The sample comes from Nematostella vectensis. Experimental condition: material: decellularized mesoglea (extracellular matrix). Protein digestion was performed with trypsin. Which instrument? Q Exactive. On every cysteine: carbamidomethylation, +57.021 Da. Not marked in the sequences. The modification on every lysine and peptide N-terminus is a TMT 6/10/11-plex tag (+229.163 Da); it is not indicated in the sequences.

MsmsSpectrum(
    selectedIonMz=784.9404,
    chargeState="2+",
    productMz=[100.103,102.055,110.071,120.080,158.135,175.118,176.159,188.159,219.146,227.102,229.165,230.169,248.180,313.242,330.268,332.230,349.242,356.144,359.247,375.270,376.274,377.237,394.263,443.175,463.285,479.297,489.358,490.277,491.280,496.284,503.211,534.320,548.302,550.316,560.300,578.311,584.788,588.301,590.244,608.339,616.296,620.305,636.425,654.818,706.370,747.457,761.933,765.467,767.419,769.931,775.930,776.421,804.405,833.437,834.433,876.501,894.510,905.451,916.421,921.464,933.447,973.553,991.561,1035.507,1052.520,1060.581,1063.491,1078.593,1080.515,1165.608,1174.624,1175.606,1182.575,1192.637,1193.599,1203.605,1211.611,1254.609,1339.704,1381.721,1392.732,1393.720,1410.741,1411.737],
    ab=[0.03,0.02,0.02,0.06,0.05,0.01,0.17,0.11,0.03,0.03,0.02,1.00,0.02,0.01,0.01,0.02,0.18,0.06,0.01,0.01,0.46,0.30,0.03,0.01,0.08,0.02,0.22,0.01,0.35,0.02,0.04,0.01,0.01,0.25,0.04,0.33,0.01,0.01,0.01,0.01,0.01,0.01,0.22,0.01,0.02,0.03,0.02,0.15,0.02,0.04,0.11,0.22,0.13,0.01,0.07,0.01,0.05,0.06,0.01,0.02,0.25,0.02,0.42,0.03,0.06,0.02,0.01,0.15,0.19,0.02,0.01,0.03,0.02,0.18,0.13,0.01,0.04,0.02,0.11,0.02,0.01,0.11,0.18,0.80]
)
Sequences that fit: {"FNSPEEFLK": "very high, 99%"}
Elemental formula: C68[13C]8H115N13[15N]2O20
Precursor error: +0.7 ppm
Bonds covered: 8 of 8
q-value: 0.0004
Measured neutral mass: 1567.866 Da
Residues whose order the peaks leave open: none
Annotated peaks:
102.055  imm E
120.080  imm F
227.102  internal PE
230.169  tag ion
349.242  a1
356.144  internal PEE
359.247  y1-NH3
376.274  y1
377.237  b1
443.175  internal SPEE
463.285  a2
489.358  y2
491.280  b2
496.284  y6 2+
503.211  internal PEEF
550.316  a3
560.300  b3-H2O
578.311  b3
616.296  internal PEEFL
636.425  y3
747.457  y4-H2O
765.467  y4
775.930  precursor-H2O 2+
776.421  precursor-NH3 2+
804.405  b5
876.501  y5-H2O
894.510  y5
905.451  a6
916.421  b6-NH3
933.447  b6
973.553  y6-H2O
991.561  y6
1052.520  a7
1060.581  y7-H2O
1063.491  b7-NH3
1078.593  y7
1080.515  b7
1165.608  a8
1174.624  y8-H2O
1192.637  y8
1193.599  b8